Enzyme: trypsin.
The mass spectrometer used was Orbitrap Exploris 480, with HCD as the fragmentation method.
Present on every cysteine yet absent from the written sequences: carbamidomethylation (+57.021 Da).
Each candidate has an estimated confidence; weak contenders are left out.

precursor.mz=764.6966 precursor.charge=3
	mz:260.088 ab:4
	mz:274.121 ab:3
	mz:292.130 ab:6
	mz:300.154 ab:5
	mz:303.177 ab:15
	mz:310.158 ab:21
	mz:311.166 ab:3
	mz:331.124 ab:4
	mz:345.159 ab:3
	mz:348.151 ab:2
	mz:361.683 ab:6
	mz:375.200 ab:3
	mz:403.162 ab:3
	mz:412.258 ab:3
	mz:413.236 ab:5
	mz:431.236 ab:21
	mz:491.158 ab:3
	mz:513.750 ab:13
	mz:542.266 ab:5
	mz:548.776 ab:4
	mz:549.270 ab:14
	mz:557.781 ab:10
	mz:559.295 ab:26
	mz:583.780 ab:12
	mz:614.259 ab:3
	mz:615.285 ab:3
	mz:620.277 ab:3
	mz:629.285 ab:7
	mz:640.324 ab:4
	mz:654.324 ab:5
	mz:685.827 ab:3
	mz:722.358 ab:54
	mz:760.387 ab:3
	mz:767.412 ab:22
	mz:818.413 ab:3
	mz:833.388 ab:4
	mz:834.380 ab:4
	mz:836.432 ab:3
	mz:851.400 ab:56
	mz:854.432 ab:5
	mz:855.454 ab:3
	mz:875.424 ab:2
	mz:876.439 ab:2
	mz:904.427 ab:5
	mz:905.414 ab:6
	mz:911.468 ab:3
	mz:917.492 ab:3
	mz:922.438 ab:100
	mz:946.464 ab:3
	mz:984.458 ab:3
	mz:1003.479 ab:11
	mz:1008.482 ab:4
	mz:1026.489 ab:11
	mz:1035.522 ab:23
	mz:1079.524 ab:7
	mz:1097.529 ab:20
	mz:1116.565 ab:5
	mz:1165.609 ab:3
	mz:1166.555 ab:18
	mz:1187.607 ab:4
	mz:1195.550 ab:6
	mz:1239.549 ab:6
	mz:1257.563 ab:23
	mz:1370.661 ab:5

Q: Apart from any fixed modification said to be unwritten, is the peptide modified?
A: Yes. What should be reported: biotinylation on K5.

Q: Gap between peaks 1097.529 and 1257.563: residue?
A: Peak-to-peak difference 160.034; matches cysteine (C) with carbamidomethylation, residue mass 160.031.

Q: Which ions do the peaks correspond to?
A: y3 +AGR = 303.177 | y4 +Q = 431.236 | y5 +Q = 559.295 | y6 +Y = 722.358 | y6++ = 361.683 | y7 +E = 851.400 | y8 +A = 922.438 | y9 +I = 1035.522 | y10 +C = 1195.550 | b3 +IGE = 300.154 | b4 +L = 413.236 | b5 +K(bio) = 767.412 | b7 +SG = 911.468 | b8 +D = 1026.489 | b8++ = 513.750 | b9 +A = 1097.529 | b9++ = 549.270 | b10 +C = 1257.563 | b10++ = 629.285 | b11++ +I = 685.827 | y5-NH3 = 542.266 | y7-H2O = 833.388 | y7-NH3 = 834.380 | y8-H2O = 904.427 | y8-NH3 = 905.414 | b6-H2O = 836.432 | b8-H2O = 1008.482 | b9-H2O = 1079.524 | b10-H2O = 1239.549 | b10-H2O++ = 620.277 | int(SGD) = 260.088 | int(CI) = 274.121 | int(YQ) = 292.130 | int(SGDA) = 331.124 | int(ACI) = 345.159 | int(K(bio)SGD) = 614.259 | int(GELK(bio)) = 654.324

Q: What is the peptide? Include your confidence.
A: IGELK(bio)SGDACIAEYQQAGR
Probability: 90%